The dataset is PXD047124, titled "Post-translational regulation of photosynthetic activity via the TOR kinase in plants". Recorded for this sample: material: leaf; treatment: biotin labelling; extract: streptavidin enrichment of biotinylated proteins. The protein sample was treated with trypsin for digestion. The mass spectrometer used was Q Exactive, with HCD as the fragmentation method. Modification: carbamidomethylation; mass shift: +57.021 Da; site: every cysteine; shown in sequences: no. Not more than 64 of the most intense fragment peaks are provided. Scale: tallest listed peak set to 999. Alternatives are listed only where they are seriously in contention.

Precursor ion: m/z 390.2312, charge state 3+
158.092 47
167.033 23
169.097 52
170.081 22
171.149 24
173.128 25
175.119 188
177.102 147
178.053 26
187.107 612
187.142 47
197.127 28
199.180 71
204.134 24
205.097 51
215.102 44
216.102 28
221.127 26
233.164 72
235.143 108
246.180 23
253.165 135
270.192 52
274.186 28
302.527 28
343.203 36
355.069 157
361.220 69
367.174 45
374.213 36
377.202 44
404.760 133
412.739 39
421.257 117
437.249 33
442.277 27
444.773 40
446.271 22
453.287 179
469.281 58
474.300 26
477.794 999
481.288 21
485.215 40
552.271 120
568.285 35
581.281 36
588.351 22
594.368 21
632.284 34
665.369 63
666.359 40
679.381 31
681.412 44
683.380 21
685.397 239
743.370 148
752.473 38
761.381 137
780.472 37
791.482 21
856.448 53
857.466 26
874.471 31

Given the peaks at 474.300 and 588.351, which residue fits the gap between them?
Gap of 114.051 observed, consistent with residue mass 114.043 for asparagine (N).

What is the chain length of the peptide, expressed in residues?
The peptide is 10 residues long.

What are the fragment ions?
175.119 [y1 +R], 274.186 [y2 +V], 361.220 [y3 +S], 474.300 [y4 +L], 588.351 [y5 +N], 685.397 [y6 +P], 343.203 [y6 2+], 421.257 [y7 2+ +R], 477.794 [y8 2+ +I], 215.102 [b2 +DV], 158.092 [y1-NH3], 412.739 [y7-NH3 2+], 469.281 [y8-NH3 2+], 187.107 [a2], 270.192 [int. IR], 481.288 [int. IRPN]

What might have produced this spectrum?
DVIRPNLSVR (prob. 0.99)